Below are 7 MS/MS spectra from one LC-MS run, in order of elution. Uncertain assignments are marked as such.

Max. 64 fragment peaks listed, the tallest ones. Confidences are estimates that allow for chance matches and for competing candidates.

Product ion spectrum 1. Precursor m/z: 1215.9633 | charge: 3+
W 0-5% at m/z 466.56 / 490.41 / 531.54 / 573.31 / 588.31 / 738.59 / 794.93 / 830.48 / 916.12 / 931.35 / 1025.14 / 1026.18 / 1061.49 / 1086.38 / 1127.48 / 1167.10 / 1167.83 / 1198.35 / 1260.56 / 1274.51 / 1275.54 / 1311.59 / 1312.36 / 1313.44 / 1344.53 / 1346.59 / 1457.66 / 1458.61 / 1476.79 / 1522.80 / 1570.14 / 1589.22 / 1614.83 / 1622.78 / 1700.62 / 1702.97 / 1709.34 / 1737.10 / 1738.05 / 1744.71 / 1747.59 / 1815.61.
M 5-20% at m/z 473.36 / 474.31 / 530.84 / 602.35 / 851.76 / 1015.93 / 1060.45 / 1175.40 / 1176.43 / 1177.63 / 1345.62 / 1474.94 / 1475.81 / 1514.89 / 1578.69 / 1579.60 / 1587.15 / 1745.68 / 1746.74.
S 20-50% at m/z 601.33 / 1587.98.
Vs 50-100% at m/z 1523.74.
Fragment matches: 830.48: y3; 466.56: y4^2; 530.84: y5^2; 1175.40: y6; 1474.94: y9; 1587.98: y10; 916.12: y12^2; 1167.10: y17^2; 1522.80: y24^2; 601.33: b4; 1614.83: b14; 473.36: y2 or b3; 1015.93: y14^2 or y24^3; 1578.69: y25-17^2 or b26-17^2; 1587.15: y25^2 or b26^2; 602.35: b4 M+1; 1176.43: y6 M+1; 1475.81: y9 M+1
Potential peptides:
#1 (tmt)-ATAQPPTETGESSQAEENIEAVDETK(tmt)PK(tmt) as its M+1 isotope | leaning, 80%
#2 (tmt)-ATAQPPTETGESSQAEEN(deam)IEAVDETK(tmt)PK(tmt) | doubtful, 10%
#3 (tmt)-ATAQ(deam)PPTETGESSQAEENIEAVDETK(tmt)PK(tmt) | doubtful, 5%
A deamidated peptide is hard to tell from a heavier isotope of the unmodified one.

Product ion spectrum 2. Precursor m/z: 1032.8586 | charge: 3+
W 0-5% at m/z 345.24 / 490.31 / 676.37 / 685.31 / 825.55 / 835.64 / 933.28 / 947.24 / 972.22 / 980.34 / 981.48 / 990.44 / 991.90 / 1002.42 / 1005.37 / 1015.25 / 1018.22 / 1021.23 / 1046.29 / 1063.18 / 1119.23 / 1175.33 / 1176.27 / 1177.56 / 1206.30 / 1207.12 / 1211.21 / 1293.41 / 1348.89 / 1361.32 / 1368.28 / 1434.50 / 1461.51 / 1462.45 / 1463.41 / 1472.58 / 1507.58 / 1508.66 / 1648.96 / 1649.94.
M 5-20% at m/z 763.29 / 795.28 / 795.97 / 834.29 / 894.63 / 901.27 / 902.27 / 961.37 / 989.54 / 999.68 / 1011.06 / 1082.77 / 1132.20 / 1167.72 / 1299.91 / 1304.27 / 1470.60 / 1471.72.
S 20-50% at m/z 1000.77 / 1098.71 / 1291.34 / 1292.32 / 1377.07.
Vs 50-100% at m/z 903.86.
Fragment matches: 490.31: y2; 676.37: y4; 763.29: y5; 834.29: y6; 933.28: y7; 795.28: y11^2; 903.86: y13^2; 989.54: y15^2; 1063.18: y16^2; 1098.71: y17^2; 1377.07: y23^2; 345.24: b1; 685.31: b5; 901.27: b7; 972.22: b8; 1119.23: b9; 1176.27: b10; 1291.34: b11; 1507.58: b13; 1082.77: b17^2; 1132.20: b18^2; 1167.72: b19^2; 1211.21: b20^2; 1304.27: b22^2; 894.63: y13-18^2; 961.37: b15^2 or y14^2; 902.27: b7 M+1; 1292.32: b11 M+1; 1508.66: b13 M+1
Potential peptides:
#1 (tmt)-DGPGETDAFGN(deam)SEGK(tmt)ELVASGENK(tmt) | fairly confident, 95%
Monoisotopic mass: 3095.5504 Da
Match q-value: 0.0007

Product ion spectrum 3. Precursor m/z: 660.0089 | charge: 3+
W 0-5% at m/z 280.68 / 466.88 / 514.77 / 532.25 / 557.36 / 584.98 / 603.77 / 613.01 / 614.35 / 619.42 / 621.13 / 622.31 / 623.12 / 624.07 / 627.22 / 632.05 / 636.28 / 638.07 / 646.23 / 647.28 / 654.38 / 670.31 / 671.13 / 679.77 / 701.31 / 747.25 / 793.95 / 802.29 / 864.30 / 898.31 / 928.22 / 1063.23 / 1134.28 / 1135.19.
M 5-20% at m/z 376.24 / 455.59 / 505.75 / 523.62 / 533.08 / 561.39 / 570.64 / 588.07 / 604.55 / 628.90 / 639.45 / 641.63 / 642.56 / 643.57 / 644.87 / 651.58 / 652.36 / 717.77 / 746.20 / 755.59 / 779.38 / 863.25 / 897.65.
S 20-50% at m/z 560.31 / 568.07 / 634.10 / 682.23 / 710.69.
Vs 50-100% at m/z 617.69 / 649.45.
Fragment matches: none
Potential peptides: not identified

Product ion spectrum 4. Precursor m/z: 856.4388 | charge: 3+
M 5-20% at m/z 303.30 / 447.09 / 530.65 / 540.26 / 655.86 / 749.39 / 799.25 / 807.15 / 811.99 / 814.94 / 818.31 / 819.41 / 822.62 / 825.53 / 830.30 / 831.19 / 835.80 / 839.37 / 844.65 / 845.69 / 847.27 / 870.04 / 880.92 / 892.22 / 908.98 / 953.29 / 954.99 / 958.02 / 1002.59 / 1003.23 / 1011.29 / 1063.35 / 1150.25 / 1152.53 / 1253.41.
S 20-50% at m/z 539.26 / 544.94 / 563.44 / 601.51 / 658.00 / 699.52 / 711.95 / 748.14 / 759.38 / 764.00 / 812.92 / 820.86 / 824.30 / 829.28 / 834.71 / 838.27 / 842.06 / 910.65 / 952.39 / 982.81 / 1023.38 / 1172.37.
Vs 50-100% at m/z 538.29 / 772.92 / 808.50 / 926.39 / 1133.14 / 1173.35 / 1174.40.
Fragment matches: 303.30: y2; 829.28: y7; 926.39: y8; 1063.35: y9; 910.65: y16^2; 748.14: b5; 870.04: b14^2; 954.99: b16^2; 1011.29: b17^2; 1133.14: b19^2; 830.30: y7 M+1
Potential peptides:
#1 (tmt)-SMN(deam)GQPLTC(cam)VVSHPGLLQDQR | fairly confident, 95%
Monoisotopic mass: 2566.2835 Da
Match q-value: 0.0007

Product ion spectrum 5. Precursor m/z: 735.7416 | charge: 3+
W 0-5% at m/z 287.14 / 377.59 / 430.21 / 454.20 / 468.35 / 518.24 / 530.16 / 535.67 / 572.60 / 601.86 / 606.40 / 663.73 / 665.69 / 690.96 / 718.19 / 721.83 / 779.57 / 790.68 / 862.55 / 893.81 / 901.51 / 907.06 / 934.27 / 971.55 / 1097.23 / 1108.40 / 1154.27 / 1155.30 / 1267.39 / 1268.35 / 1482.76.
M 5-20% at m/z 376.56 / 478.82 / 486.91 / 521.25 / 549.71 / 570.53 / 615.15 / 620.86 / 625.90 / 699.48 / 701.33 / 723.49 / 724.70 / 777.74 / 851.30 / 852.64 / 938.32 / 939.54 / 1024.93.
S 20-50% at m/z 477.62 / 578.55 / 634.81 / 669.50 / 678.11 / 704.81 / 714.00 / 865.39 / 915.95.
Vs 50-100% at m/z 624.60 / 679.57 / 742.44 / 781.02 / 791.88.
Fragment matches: 376.56: y1; 477.62: y2; 624.60: y3; 723.49: y4; 572.60: b3; 549.71: b7^2; 634.81: b9^2; 678.11: b10^2; 1482.76: b12; 791.88: b13^2; 865.39: b14^2; 915.95: b15^2; 606.40: y3-18; 669.50: b4-17 or b10-17^2; 377.59: y1 M+1
Potential peptides:
#1 (tmt)-RAN(deam)NTFYGLSAGVFTK(tmt) | tentative, 55%
#2 (tmt)-RANN(deam)TFYGLSAGVFTK(tmt) | doubtful, 25%
#3 (tmt)-R(cit)ANNTFYGLSAGVFTK(tmt) | doubtful, 15%
The peaks do not settle the modification site.

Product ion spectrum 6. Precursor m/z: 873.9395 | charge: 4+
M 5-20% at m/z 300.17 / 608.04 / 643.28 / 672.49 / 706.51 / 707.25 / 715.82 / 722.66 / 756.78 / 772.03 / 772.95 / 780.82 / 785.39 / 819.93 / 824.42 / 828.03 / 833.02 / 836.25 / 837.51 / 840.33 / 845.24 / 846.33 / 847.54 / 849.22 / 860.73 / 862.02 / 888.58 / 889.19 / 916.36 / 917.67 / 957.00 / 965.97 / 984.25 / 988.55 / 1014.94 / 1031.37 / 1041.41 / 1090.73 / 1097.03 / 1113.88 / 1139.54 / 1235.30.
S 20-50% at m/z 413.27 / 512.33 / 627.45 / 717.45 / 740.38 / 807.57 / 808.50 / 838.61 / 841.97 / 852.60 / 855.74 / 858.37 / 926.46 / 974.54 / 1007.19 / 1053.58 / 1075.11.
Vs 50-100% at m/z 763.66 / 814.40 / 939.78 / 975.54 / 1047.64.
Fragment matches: 889.19: y14^2; 939.78: y15^2; 1075.11: y18^2; 1139.54: y19^2; 824.42: b6; 858.37: b14^2; 1014.94: b17^2
Potential peptides:
#1 (tmt)-IDTPPAC(cam)TEESIATPSEIK(tmt)TENDTVESV as its M+1 isotope | fairly confident, 90%
Monoisotopic mass: 3490.7278 Da
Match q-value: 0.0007

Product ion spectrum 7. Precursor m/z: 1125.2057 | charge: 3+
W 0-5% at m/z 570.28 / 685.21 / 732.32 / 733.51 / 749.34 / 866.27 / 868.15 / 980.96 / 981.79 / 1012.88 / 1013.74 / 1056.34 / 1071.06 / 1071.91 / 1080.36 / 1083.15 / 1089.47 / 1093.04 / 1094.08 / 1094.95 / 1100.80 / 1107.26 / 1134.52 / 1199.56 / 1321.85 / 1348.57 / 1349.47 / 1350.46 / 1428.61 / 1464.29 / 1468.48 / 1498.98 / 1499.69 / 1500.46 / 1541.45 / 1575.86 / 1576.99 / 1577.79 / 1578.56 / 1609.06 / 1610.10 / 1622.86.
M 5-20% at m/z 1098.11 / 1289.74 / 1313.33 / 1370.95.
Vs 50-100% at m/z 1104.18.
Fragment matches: 1313.33: y19^2; 1370.95: y20^2; 1012.88: b15^2
Potential peptides:
#1 (tmt)-M(ox)AADDVEEYMIERPEPEFQDLN(deam)EK(tmt) | tentative, 60%
#2 (tmt)-M(ox)AADDVEEYMIERPEPEFQ(deam)DLNEK(tmt) | doubtful, 15%
The peaks do not settle the modification site.

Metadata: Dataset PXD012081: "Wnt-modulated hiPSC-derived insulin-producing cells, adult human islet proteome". Source species: Homo sapiens. The sample: run type: fraction series; material: hiPSC-derived pancreatic endocrine cells and adult pancreatic islets (mixed in TMT pool); extract: basic pH reversed-phase peptide fraction. The peptides result from digestion with trypsin. Which instrument and fragmentation? Orbitrap Fusion and CID. Fragments were measured at unit resolution, so match them within 0.5 m/z.